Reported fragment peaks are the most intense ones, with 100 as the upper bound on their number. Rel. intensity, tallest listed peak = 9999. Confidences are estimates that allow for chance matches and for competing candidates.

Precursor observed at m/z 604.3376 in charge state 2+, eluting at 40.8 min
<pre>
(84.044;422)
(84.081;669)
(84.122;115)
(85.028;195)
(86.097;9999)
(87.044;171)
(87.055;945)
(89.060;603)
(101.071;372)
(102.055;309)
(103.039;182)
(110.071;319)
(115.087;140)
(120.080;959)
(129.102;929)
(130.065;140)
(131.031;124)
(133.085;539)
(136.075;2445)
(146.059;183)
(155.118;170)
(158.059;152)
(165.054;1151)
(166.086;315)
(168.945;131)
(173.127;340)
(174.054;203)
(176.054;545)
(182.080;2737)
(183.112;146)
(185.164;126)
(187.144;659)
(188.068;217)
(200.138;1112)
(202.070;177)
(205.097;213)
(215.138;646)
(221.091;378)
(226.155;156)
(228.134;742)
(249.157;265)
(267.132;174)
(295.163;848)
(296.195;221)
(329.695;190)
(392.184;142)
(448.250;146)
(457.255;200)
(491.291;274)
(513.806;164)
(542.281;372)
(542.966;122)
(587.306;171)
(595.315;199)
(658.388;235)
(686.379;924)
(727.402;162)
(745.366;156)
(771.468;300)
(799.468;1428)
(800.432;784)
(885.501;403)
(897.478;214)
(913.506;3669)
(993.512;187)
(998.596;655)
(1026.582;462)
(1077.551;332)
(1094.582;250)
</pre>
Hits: {"ITERSVLNLY": "99%"}
Elemental formula: C54H90N14O17 | Theoretical neutral mass: 1206.6608 Da | Error: -0.2 ppm | Cleavages seen: 7 of 9 | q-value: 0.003 | From protein: Leucine-rich repeat and calponin homology domain-containing protein 1 (LRCH1, Q9Y2L9) | Location: 472-481 | Organism: Homo sapiens | Precursor neutral mass: 1206.661 Da | Order taken from the database: E3-S5
Ions assigned:
mz,ion
182.080,y1+
295.163,y2+
993.512,y8+
1094.582,y9+
215.138,b2+
587.306,b5+
686.379,b6+
799.468,b7+
913.506,b8+
457.255,b8++
1026.582,b9+
513.806,b9++
392.184,y3-NH3+
1077.551,y9-NH3+
448.250,b8-H2O++
187.144,a2+
658.388,a6+
771.468,a7+
885.501,a8+
998.596,a9+
200.138,internal-LN-CO
228.134,internal-LN
84.044,Imm-E-H2O
86.097,Imm-L/I
87.055,Imm-N
102.055,Imm-E
136.075,Imm-Y

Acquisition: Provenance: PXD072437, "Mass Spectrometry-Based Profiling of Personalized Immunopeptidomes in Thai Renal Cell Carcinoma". Sample: Homo sapiens. Sample conditions: material: kidney tumour tissue; clinical group: renal cell carcinoma; extract: HLA class I immunopeptides (W6/32 immunoprecipitation); fraction: 5. The experiment did not involve protease digestion of the sample. Instrument used: Q Exactive HF.